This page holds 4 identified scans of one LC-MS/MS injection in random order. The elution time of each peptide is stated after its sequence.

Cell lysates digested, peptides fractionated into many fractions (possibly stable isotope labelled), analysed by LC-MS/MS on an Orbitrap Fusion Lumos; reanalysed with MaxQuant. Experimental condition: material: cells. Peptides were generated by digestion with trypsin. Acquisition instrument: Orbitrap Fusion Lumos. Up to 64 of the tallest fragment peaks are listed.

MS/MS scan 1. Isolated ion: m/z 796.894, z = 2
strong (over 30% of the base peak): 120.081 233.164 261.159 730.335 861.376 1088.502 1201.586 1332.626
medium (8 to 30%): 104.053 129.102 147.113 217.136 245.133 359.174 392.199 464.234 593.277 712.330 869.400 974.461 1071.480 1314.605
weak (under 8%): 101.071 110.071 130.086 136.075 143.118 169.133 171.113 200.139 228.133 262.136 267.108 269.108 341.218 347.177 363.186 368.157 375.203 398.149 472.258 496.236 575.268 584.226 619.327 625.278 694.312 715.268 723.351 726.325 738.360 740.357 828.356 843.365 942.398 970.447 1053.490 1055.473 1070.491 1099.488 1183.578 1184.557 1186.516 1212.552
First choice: FIMLNLMHETTDK
Confidence in the match: almost certain, 99%
Ions assigned: 147.113 = y1 | 363.186 = y3 | 464.234 = y4 | 593.277 = y5 | 730.335 = y6 | 861.376 = y7 | 974.461 = y8 | 1088.502 = y9 | 1201.586 = y10 | 1332.626 = y11 | 261.159 = b2 | 392.199 = b3 | 619.327 = b5 | 129.102 = y1-H2O | 130.086 = y1-NH3 | 575.268 = y5-H2O | 712.330 = y6-H2O | 843.365 = y7-H2O | 1070.491 = y9-H2O | 1071.480 = y9-NH3 | 1183.578 = y10-H2O | 1184.557 = y10-NH3 | 233.164 = a2 | 200.139 = LN-CO internal | 217.136 = IM-CO internal | 228.133 = LN internal | 245.133 = IM internal | 267.108 = HE internal | 269.108 = MH internal | 341.218 = LNL internal | 359.174 = MLN internal | 368.157 = HET internal | 398.149 = MHE internal | 472.258 = IMLN internal | 496.236 = NLMH internal | 104.053 = immonium M | 110.071 = immonium H | 120.081 = immonium F
Eluted at 11.8 min

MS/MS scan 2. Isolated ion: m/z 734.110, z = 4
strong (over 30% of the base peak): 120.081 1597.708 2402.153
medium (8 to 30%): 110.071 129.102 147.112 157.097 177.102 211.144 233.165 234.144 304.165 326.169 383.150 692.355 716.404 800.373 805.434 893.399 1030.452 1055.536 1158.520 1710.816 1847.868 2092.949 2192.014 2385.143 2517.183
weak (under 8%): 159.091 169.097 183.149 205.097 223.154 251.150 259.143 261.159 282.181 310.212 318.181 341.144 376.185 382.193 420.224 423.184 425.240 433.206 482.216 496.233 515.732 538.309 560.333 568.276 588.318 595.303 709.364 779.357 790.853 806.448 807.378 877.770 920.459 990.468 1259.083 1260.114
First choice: VGFLDPLVNMHIPENVQHNAC[Carbamidomethyl]QWSK
Confidence in the match: almost certain, 99%
Ions assigned: 147.112 = y1 | 234.144 = y2 | 420.224 = y3 | 779.357 = y6 | 893.399 = y7 | 1030.452 = y8 | 515.732 = y8^2 | 1158.520 = y9 | 1597.708 = y13 | 1710.816 = y14 | 1847.868 = y15 | 2092.949 = y17 | 2192.014 = y18 | 2402.153 = y20 | 2517.183 = y21 | 1259.083 = y21^2 | 157.097 = b2 | 304.165 = b3 | 790.853 = y13-NH3^2 | 2385.143 = y20-NH3 | 129.102 = a2 | 177.102 = GF-CO internal | 183.149 = PL-CO internal | 205.097 = GF internal | 211.144 = PL internal | 223.154 = HI-CO internal | 233.165 = FL-CO internal | 251.150 = HI internal | 261.159 = FL internal | 310.212 = PLV internal | 318.181 = GFL internal | 326.169 = LDP internal | 341.144 = PEN internal | 376.185 = FLD internal | 382.193 = MHI internal | 383.150 = NMH internal | 425.240 = DPLV internal | 433.206 = GFLD internal | 482.216 = VNMH internal | 496.233 = NMHI internal | 568.276 = PENVQ internal | 692.355 = PLVNMH internal | 110.071 = immonium H | 120.081 = immonium F | 159.091 = immonium W
Eluted at 13.5 min

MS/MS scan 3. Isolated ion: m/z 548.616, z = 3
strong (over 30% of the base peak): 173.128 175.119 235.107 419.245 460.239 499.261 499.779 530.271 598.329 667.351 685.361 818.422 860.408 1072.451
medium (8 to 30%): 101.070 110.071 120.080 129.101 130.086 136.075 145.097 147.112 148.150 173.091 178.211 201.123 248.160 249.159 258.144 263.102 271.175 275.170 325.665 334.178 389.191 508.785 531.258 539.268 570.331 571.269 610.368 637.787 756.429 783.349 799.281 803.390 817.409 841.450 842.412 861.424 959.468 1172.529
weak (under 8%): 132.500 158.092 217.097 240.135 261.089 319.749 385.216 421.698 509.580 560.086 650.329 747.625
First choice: RDINVSVGSQQPDTK
Confidence in the match: almost certain, 99%
Ions assigned: 147.112 = y1 | 248.160 = y2 | 460.239 = y4 | 803.390 = y7 | 860.408 = y8 | 959.468 = y9 | 385.216 = b3 | 499.261 = b4 | 598.329 = b5 | 685.361 = b6 | 841.450 = b8 | 129.101 = y1-H2O | 130.086 = y1-NH3 | 173.091 = y3-H2O^2 | 571.269 = y5-NH3 | 421.698 = y8-H2O^2 | 667.351 = b6-H2O | 334.178 = b6-H2O^2 | 570.331 = a5 | 101.070 = immonium Q
Eluted at 5.1 min

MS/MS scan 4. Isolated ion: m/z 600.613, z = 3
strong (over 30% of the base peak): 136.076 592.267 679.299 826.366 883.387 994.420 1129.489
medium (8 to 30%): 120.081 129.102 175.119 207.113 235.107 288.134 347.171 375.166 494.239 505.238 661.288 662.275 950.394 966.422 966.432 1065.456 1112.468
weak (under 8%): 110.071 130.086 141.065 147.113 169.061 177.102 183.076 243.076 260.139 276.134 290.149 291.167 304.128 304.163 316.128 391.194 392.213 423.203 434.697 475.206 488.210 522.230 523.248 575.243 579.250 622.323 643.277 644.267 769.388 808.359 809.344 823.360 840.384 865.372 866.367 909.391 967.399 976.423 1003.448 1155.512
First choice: KKEDDDHYFVMTGSK
Confidence in the match: almost certain, 99%
Ions assigned: 147.113 = y1 | 291.167 = y3 | 392.213 = y4 | 523.248 = y5 | 622.323 = y6 | 769.388 = y7 | 129.102 = b2^2 | 434.697 = b7^2 | 130.086 = y1-NH3 | 505.238 = y5-H2O | 110.071 = immonium H | 120.081 = immonium F | 136.076 = immonium Y
Eluted at 4.9 min